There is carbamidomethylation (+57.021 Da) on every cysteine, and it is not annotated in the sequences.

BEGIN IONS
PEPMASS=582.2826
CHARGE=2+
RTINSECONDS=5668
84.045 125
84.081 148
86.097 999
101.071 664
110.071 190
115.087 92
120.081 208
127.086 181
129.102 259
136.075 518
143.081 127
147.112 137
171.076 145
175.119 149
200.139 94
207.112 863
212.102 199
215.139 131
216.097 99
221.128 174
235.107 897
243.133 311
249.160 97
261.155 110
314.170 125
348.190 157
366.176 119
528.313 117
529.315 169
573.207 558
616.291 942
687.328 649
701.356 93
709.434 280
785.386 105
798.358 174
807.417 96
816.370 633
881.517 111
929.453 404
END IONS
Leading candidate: AYIEAPGDEAK (prob. 99%)
Modifications: none; Elemental formula: C51H78N12O19; Monoisotopic mass: 1162.5506 Da; Precursor mass error: +0.0 ppm; Share of listed intensity explained: 65%; Backbone bonds with an ion: 5 of 10; Precursor neutral mass: 1162.551 Da; Peptide ends: one end was not made by the enzyme
Annotated peaks:
86.097,immonium L/I
616.291,y6
235.107,b2
207.112,a2
687.328,y7
816.370,y8
136.075,immonium Y
929.453,y9
243.133,int IE
129.102,y1-H2O
798.358,y8-H2O
348.190,b3
84.081,immonium K-NH3
147.112,y1
215.139,int IE-CO
84.045,immonium E-H2O
314.170,int IEA
200.139,y2-H2O

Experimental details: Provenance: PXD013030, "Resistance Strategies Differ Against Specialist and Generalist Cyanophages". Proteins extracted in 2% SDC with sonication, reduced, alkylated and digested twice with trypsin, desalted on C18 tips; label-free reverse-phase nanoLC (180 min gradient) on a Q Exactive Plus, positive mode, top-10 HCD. Conditions of this sample: organism: Synechococcus; treatment: cyanophage infection. The protein sample was treated with trypsin for digestion. Ion dissociation was performed by HCD.